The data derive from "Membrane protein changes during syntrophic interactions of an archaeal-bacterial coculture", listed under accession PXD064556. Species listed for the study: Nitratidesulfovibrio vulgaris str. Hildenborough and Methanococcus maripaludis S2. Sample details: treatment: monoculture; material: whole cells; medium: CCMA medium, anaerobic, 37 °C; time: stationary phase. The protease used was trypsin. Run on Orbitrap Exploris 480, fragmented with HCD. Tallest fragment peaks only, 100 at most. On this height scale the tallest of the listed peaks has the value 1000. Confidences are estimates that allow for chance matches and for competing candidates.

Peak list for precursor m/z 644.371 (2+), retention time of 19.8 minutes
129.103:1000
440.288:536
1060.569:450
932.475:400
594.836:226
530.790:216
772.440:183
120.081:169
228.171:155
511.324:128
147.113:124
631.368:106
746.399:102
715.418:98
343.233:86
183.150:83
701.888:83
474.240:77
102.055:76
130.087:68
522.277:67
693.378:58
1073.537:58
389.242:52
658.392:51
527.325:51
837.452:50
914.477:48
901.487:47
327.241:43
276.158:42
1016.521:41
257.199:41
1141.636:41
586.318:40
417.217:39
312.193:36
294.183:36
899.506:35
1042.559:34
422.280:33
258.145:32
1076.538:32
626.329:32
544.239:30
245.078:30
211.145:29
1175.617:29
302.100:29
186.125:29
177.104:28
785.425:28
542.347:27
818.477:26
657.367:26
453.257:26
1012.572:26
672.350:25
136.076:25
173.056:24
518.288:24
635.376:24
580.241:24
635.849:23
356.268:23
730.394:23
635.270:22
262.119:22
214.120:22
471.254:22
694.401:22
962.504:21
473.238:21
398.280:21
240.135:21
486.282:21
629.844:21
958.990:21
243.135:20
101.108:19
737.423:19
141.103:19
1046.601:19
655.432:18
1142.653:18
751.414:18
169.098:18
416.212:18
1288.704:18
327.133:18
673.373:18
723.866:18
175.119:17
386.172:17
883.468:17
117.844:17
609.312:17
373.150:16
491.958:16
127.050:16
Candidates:
1. VKKWDLELEK	99%
Modified residues: none
Chemical formula: C60H98N14O17
Calculated monoisotopic mass: 1286.7234 Da
Matched intensity: 54%
Bonds covered: 9 of 9
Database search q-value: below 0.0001
Organism: Methanococcus maripaludis
Order not shown by the fragments: none
Peak labels:
y1	147.113
y2	276.158
y3	389.242
y4	518.288
y5	631.368
y6	746.399
y7	932.475
y8	1060.569
y8 2+	530.790
y9 2+	594.836
b2	228.171
b3	356.268
b4	542.347
b5	657.367
b7	899.506
b8	1012.572
b9	1141.636
y1-H2O	129.103
y1-NH3	130.087
y2-H2O	258.145
y7-H2O	914.477
y8-H2O	1042.559
y8-NH3 2+	522.277
y9-NH3 2+	586.318
b2-NH3	211.145
parent-H2O 2+	635.376
parent-NH3 2+	635.849
int. WDLE	544.239
imm. K	101.108
imm. E	102.055
Probably mixed in: KVVAEKYGKDAVNVGDEGGFAPPVK [z=4] - b3 327.241, y3 343.233, b4 398.280, y4 440.288, y5 511.324, y6 658.392, y7 715.418, y8 772.440, b7 818.477, y9 901.487, y11 1073.537